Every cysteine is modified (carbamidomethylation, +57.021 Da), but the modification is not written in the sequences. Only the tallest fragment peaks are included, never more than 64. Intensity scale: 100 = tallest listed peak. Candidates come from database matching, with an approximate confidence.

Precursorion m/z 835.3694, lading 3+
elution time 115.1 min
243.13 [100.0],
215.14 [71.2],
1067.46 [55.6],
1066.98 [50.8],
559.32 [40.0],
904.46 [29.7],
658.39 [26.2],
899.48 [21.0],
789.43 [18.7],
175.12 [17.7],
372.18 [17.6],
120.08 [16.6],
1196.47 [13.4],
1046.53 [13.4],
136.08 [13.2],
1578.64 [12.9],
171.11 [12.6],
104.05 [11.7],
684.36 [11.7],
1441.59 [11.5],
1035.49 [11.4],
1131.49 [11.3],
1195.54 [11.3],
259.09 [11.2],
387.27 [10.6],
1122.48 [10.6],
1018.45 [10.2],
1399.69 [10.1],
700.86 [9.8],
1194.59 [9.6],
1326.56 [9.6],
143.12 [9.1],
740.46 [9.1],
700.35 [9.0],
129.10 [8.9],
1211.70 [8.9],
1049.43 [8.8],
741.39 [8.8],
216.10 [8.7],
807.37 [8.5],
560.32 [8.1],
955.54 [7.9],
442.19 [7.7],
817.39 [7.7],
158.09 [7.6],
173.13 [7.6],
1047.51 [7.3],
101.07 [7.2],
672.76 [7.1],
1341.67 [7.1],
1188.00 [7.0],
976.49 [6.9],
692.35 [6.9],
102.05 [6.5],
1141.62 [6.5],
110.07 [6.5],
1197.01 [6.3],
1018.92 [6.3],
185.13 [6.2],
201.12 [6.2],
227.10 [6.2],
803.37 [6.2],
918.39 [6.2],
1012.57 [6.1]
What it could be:
- IEEPSQELHDMCMDMVGDIVR 99%
Molecular formula: C102H166N28O37S4; Theoretical neutral mass: 2503.0852 Da; Error: +0.5 ppm; Intensity explained: 58%; Cleavages seen: 14 of 20; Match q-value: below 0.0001; Organism: Rhizobium johnstonii; Neutral mass: 2503.086 Da; Stretches of unproven order: I1-E2, S5-L8, G17-D18, I19-V20
Fragment ions:
mz,ion
101.07,Imm-Q
102.05,Imm-E
104.05,Imm-M
110.07,Imm-H
158.09,y1-NH3
175.12,y1
215.14,a2
227.10,internal EP
243.13,b2
259.09,internal EE
372.18,b3
387.27,y3
442.19,internal EPSQ
559.32,y5
658.39,y6
789.43,y7
904.46,y8
1018.45,y17²⁺
1035.49,y9
1066.98,y18²⁺
1122.48,y19-H2O²⁺
1131.49,y19²⁺
1195.54,y10
1326.56,y11
1441.59,y12
1578.64,y13
Another precursor seems to contribute: SAGIFFAAYGPPISDR (2+), giving b3 216.10, y6 684.36, y7 741.39, y10 1046.53

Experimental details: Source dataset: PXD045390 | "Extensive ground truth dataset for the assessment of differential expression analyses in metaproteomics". Protease for the digest: trypsin. Instrument and fragmentation method: Orbitrap Exploris 480, HCD.